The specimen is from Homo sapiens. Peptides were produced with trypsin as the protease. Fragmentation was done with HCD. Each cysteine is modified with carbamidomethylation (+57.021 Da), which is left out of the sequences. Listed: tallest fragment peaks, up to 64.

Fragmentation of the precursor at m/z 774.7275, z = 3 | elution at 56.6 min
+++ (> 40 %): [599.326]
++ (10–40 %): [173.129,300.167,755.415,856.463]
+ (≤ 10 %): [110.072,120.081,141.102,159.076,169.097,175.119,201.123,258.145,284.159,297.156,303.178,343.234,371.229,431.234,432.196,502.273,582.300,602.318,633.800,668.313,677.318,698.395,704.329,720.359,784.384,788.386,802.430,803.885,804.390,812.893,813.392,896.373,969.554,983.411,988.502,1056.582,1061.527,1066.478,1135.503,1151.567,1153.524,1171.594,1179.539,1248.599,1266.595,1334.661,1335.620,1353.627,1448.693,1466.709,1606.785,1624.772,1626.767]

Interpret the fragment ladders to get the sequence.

For the precursor at m/z 774.7275 in charge state 3+, the neutral mass is 2321.161 Da.

The y ladder begins at 19.018 (water plus a proton) and is read from the C-terminus:
y1 175.119: +156.101 = R
y2 303.178: +128.059 = Q
y3 431.234: +128.056 = Q
y4 502.273: +71.039 = A
y5 599.326: +97.053 = P
y6 698.395: +99.069 = V
y7 755.415: +57.020 = G
y8 856.463: +101.048 = T
y9 969.554: +113.091 = L/I
y10 1056.582: +87.028 = S
y12 1334.661: +278.079 = a gap (could be D + Y, or M + M(+15.99), in either order)
Going from the last y ion to the whole peptide (MH+): 987.51 = an open gap

From the N-terminus, the b series, with one proton (1.007) as its origin:
b2 201.123: +200.116 = a gap (could be L/I + S, or T + V, in either order)
b3 258.145: +57.022 = G
b4 371.229: +113.084 = L/I
b? 802.430: +431.201 = an open gap
b? 988.502: +186.072 = W
b? 1151.567: +163.065 = Y
b? 1266.595: +115.028 = D
b? 1353.627: +87.032 = S
b? 1466.709: +113.082 = L/I
b? 1624.772: +158.063 = a gap (could be A + S, or G + T, in either order)

So far the sequence reads <gap 200.116>GL<gap 431.201>WYDSLTGVPAQQR, with masses in place of the unread parts. I and L are not distinguished.

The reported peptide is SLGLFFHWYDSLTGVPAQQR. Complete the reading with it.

SL accounts for the 200.116 gap (calc. 200.116).
FFH accounts for the 431.201 gap (calc. 431.196).
The peptide's calculated mass is 2321.159 Da.

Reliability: secure
Annotation:
175.119 → y1+ +R
303.178 → y2+ +Q
431.234 → y3+ +Q
502.273 → y4+ +A
599.326 → y5+ +P
300.167 → y5++
698.395 → y6+ +V
755.415 → y7+ +G
856.463 → y8+ +T
969.554 → y9+ +L
1056.582 → y10+ +S
1334.661 → y12+ +YD
1061.527 → y18++
201.123 → b2+ +SL
258.145 → b3+ +G
371.229 → b4+ +L
802.430 → b7+ +FFH
988.502 → b8+ +W
1151.567 → b9+ +Y
1266.595 → b10+ +D
633.800 → b10++
1353.627 → b11+ +S
677.318 → b11++
1466.709 → b12+ +L
784.384 → b13++ +T
1624.772 → b14+ +G
812.893 → b14++
582.300 → y5-NH3+
1335.620 → b11-H2O+
668.313 → b11-H2O++
1448.693 → b12-H2O+
803.885 → b14-H2O++
173.129 → a2+
343.234 → a4+
141.102 → int. PA-CO
159.076 → int. TG
169.097 → int. PA
297.156 → int. PAQ
110.072 → immonium H
120.081 → immonium F
804.390 → b14-H2O++ isotope
813.392 → b14++ isotope